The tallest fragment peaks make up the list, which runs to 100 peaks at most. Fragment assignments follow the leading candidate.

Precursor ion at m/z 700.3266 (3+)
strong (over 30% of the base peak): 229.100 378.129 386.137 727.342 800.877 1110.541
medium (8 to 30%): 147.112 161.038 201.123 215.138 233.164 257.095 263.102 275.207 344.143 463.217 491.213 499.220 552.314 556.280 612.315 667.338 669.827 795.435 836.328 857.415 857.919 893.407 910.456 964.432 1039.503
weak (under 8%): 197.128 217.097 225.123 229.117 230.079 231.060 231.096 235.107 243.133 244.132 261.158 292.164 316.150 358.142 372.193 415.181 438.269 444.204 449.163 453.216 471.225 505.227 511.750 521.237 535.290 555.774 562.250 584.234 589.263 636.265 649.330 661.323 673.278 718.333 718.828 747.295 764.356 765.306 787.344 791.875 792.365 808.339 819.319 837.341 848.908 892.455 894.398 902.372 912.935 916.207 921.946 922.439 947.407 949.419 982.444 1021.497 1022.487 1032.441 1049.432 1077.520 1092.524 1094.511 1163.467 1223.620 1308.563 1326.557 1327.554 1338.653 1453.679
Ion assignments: 147.11: y1 +K, 275.21: y2 +K, 438.27: y3 +Y, 552.31: y4 +N, 667.34: y5 +D, 795.44: y6 +K, 910.46: y7 +D, 1039.50: y8 +E, 1110.54: y9 +A, 555.77: y9²⁺, 1223.62: y10 +I, 612.32: y10²⁺, 1338.65: y11 +D, 669.83: y11²⁺, 1453.68: y12 +D, 727.34: y12²⁺, 800.88: y13²⁺ +F, 857.42: y14²⁺ +L, 921.95: y15²⁺ +E, 257.10: b2 +C[Pyro-carbamidomethyl]I, 386.14: b3 +E, 499.22: b4 +L, 535.29: y4-NH3, 649.33: y5-H2O, 892.46: y7-H2O, 1021.50: y8-H2O, 1092.52: y9-H2O, 718.33: y12-H2O²⁺, 718.83: y12-NH3²⁺, 791.88: y13-H2O²⁺, 792.37: y13-NH3²⁺, 848.91: y14-NH3²⁺, 912.94: y15-H2O²⁺, 229.10: a2, 358.14: a3, 471.23: a4, 201.12: int(DI-CO), 215.14: int(IE-CO), 225.12: int(IE-H2O), 229.12: int(DI), 231.06: int(DD), 233.16: int(LF-CO), 235.11: int(FD-CO), 243.13: int(IE), 261.16: int(LF), 263.10: int(FD), 292.16: int(YK), 344.14: int(DDI), 378.13: int(FDD), 415.18: int(DDIA), 444.20: int(AEDK), 491.21: int(LFDD), 505.23: int(ELFD), 521.24: int(KDNY), 556.28: y9²⁺ iso1, 857.92: y14²⁺ iso1
Match: C[Pyro-carbamidomethyl]IELFDDIAEDKDNYKK
Probability correct: 0.75

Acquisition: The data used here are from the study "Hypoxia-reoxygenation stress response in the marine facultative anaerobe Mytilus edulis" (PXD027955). The material is from Mytilus edulis. Sample conditions: material: digestive gland mitochondria; extract: phosphoprotein enrichment; treatment: normoxic control. The peptides come from proteins digested with trypsin. Which instrument? Q Exactive.